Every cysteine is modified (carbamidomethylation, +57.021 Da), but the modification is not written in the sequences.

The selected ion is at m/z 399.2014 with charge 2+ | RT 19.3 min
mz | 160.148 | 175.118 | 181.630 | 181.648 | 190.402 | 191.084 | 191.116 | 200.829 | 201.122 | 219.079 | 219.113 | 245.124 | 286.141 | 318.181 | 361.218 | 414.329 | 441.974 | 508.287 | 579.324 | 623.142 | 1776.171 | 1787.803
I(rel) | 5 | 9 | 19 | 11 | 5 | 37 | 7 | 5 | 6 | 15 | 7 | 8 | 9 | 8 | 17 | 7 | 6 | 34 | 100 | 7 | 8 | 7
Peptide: SMAFVSR - 0.98
Mods: none; Elemental formula: C34H56N10O10S; Theoretical neutral mass: 796.3902 Da; Precursor mass error: -2.4 ppm; From protein: Ferric/cupric reductase transmembrane component 1 (FRE1, P32791); Taxon: Saccharomyces cerevisiae; Neutral mass: 796.388 Da
Explained peaks: 175.118 = y1 +R, 361.218 = y3 +VS, 508.287 = y4 +F, 579.324 = y5 +A, 219.079 = b2 +SM, 245.124 = y2-NH3, 191.084 = a2, 191.116 = internal AF-CO, 219.113 = internal AF, 318.181 = internal AFV

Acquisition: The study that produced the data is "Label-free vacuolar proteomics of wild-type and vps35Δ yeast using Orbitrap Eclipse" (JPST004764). The specimen is from Saccharomyces cerevisiae. Sample details: strain: BY4741; material: isolated vacuoles; genotype: vps35 deletion; time: stationary phase. The sample was digested using trypsin. Note that the data were acquired on Orbitrap Eclipse with HCD fragmentation.